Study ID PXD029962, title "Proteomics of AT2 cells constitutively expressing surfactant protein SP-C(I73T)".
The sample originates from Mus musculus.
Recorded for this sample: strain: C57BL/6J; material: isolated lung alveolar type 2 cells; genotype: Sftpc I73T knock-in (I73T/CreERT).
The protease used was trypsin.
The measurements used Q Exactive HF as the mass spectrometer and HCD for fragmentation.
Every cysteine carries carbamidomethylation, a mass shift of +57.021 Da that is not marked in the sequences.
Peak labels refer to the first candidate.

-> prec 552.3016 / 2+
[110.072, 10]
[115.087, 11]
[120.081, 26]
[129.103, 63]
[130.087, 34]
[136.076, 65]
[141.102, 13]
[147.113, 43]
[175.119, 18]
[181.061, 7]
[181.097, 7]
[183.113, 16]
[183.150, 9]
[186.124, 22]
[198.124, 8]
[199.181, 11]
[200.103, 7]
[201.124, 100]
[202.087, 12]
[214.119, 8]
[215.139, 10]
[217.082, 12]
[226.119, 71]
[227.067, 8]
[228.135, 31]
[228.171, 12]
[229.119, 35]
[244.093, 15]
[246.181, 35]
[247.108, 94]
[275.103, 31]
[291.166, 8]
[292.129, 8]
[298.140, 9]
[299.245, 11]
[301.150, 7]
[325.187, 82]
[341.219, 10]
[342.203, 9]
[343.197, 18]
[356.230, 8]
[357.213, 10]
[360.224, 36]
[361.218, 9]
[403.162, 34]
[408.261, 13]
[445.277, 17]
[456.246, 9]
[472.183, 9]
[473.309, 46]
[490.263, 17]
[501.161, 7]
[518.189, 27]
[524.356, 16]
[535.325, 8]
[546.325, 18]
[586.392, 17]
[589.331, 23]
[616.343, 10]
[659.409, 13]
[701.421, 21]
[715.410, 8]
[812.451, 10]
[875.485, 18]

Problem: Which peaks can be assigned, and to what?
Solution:
y1 147.113
y2 246.181
y4 445.277
y5 546.325
y6 659.409
y8 875.485
b2 229.119
y1-H2O 129.103
y1-NH3 130.087
y2-H2O 228.171
y3-H2O 356.230
y3-NH3 357.213
b3-H2O 298.140
a2 201.124
int. TAQ 301.150

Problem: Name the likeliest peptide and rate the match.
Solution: DLSELTAQVK (secure)

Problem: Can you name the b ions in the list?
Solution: b2.

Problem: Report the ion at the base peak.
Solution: m/z 201.124 corresponds to a2, i.e. the first 2 residues (DL), charge 1+, minus CO.

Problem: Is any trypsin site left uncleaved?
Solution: Count: 0.